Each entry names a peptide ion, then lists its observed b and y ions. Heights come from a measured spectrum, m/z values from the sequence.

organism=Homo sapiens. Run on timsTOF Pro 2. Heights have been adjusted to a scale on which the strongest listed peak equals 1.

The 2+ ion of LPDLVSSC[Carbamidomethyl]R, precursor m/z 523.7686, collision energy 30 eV
[326.171, 0.55] [b3];
[422.182, 0.65] [y3];
[509.214, 0.70] [y4];
[608.282, 0.67] [y5];
[712.388, 1.00] [b7];
[721.366, 0.92] [y6];
[836.393, 0.49] [y7];
[933.446, 0.65] [y8]

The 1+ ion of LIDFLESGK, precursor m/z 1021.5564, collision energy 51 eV
[342.202, 1.00] [b3];
[420.209, 0.76] [y4];
[489.271, 0.89] [b4];
[533.293, 0.85] [y5];
[602.355, 0.32] [b5];
[680.361, 0.82] [y6];
[731.397, 0.49] [b6];
[795.388, 0.39] [y7];
[875.451, 0.99] [b8]

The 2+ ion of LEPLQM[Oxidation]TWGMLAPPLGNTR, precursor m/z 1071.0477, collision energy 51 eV
[340.187, 1.00] [b3];
[453.271, 0.45] [b4];
[560.315, 0.05] [y5];
[657.368, 0.85] [y6];
[1015.492, 0.51] [b8];
[1484.728, 0.59] [b13];
[1688.825, 0.39] [y15]

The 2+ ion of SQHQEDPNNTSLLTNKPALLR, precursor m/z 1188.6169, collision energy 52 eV
[569.377, 0.31] [y5];
[610.258, 0.37] [b5];
[725.285, 0.78] [b6];
[1025.647, 0.13] [y9];
[1050.424, 1.00] [b9]

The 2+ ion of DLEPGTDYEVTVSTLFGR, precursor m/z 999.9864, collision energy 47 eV
[680.373, 0.67] [y6];
[880.489, 0.56] [y8];
[1020.416, 0.88] [b9];
[1108.600, 0.79] [y10];
[1386.690, 1.00] [y12]